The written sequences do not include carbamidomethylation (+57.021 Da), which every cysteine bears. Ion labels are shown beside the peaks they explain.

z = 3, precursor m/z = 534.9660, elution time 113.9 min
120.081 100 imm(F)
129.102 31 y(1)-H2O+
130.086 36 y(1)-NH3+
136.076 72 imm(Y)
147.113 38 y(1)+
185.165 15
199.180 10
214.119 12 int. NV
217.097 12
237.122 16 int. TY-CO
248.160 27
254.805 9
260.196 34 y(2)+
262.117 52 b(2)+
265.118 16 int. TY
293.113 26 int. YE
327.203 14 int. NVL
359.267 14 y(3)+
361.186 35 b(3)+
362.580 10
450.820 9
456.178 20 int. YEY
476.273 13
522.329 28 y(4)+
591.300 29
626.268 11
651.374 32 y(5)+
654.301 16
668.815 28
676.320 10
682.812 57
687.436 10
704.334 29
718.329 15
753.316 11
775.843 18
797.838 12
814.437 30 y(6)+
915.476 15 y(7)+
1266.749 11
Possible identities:
1) FNVLLTTYEYVIK, firm, 99%
PTMs: none | Chemical formula: C78H119N15O21 | Calculated mass: 1601.8705 Da | Precursor error: +3.5 ppm | Share of listed intensity explained: 63% | Species: Trichoplusia ni | Measured neutral mass: 1601.876 Da | Residues the ladder does not order: F1-N2, L4-T6

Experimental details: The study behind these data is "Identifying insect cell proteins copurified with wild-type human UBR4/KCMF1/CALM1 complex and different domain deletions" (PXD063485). Sample: Trichoplusia ni. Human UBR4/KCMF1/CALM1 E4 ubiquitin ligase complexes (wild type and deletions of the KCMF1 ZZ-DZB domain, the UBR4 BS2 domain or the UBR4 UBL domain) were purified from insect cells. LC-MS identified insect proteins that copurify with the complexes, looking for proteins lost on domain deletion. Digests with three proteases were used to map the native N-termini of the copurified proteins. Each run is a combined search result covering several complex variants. Experimental condition: strain: High Five cells; material: purified recombinant human UBR4/KCMF1/CALM1 complex with copurified insect proteins; extract: HisTrap affinity and size-exclusion purification. Proteolysis was carried out with trypsin. Instrument and fragmentation method: Orbitrap Exploris 480, HCD.